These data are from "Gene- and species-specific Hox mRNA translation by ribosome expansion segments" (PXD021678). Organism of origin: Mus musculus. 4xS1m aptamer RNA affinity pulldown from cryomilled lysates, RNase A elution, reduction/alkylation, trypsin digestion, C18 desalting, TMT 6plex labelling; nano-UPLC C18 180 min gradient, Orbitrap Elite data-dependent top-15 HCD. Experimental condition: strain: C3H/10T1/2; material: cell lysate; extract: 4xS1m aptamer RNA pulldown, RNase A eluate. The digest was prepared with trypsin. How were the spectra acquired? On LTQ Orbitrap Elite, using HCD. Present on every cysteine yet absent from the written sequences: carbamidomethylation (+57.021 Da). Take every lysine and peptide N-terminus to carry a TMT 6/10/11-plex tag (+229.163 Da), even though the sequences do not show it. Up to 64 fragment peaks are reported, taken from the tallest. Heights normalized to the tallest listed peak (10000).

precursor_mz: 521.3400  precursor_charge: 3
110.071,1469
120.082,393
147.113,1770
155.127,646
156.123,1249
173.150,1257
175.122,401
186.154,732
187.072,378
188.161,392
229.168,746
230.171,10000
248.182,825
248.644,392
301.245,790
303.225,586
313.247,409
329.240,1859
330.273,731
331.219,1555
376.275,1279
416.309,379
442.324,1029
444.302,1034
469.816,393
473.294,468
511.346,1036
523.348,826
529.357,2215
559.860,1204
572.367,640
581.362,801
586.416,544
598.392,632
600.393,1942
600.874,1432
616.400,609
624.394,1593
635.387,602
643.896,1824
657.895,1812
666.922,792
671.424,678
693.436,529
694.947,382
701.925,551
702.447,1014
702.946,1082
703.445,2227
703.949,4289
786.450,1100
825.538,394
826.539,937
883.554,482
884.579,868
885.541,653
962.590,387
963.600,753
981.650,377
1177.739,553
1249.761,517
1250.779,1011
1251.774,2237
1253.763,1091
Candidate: TLHKTFK - 99%
Theoretical neutral mass: 1560.9960 Da
Intensity explained: 31%
Protein: Lupus La protein homolog (Ssb, P32067)
Taxon: Mus musculus
Residues whose order the peaks leave open: none
Explained peaks:
110.071,1469 [immonium H]
120.082,393 [immonium F]
147.113,1770 [unassigned]
155.127,646 [unassigned]
156.123,1249 [unassigned]
173.150,1257 [unassigned]
175.122,401 [unassigned]
186.154,732 [unassigned]
187.072,378 [unassigned]
188.161,392 [unassigned]
229.168,746 [unassigned]
230.171,10000 [cleaved tag]
248.182,825 [unassigned]
248.644,392 [unassigned]
301.245,790 [unassigned]
303.225,586 [a1]
313.247,409 [unassigned]
329.240,1859 [unassigned]
330.273,731 [unassigned]
331.219,1555 [b1]
376.275,1279 [y1]
416.309,379 [a2]
442.324,1029 [unassigned]
444.302,1034 [b2]
469.816,393 [b4 2+]
473.294,468 [unassigned]
511.346,1036 [unassigned]
523.348,826 [y2]
529.357,2215 [unassigned]
559.860,1204 [y5 2+]
572.367,640 [unassigned]
581.362,801 [b3]
586.416,544 [unassigned]
598.392,632 [unassigned]
600.393,1942 [unassigned]
600.874,1432 [unassigned]
616.400,609 [y6 2+]
624.394,1593 [y3]
635.387,602 [unassigned]
643.896,1824 [unassigned]
657.895,1812 [unassigned]
666.922,792 [unassigned]
671.424,678 [unassigned]
693.436,529 [unassigned]
694.947,382 [unassigned]
701.925,551 [unassigned]
702.447,1014 [unassigned]
702.946,1082 [unassigned]
703.445,2227 [unassigned]
703.949,4289 [unassigned]
786.450,1100 [unassigned]
825.538,394 [unassigned]
826.539,937 [unassigned]
883.554,482 [unassigned]
884.579,868 [unassigned]
885.541,653 [unassigned]
962.590,387 [unassigned]
963.600,753 [unassigned]
981.650,377 [y4]
1177.739,553 [unassigned]
1249.761,517 [unassigned]
1250.779,1011 [unassigned]
1251.774,2237 [unassigned]
1253.763,1091 [unassigned]